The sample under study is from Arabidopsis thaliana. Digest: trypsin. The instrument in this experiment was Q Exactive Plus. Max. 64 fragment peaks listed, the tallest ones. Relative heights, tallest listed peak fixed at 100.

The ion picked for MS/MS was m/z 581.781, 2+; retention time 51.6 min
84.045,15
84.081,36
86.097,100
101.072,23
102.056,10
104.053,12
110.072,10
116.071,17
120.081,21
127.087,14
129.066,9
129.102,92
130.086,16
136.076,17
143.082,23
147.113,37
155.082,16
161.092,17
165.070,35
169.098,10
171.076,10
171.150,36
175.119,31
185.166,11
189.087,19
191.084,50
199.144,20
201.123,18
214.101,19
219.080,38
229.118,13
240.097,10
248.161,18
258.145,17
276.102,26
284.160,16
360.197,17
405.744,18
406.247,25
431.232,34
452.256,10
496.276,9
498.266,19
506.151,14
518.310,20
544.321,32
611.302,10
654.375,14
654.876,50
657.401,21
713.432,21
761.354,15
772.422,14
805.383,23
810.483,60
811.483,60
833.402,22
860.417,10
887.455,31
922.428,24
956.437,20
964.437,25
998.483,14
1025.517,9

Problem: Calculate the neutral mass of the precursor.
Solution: The calculation (m/z − 1.00728) × 2 returns 1161.547 Da.

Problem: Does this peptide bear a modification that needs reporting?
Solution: Yes. To be listed: oxidation on M1.

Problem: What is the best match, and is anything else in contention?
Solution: M[+15.9949]QDDIIAANR (prob. 99%)

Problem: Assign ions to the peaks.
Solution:
imm Q-NH3 84.045
imm L/I 86.097
imm Q 101.072
imm M 104.053
y(1) 175.119
b(2) 276.102
y(3) 360.197
y(4) 431.232
b(4) 506.151
y(5) 544.321
y(6) 657.401
y(7) 772.422
y(8) 887.455
y(9)-NH3 998.483

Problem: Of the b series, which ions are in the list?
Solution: b2 and b4.

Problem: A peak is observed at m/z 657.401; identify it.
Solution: Peak at m/z 657.401, assigned y(6): the last 6 residues (IIAANR), charge 1+.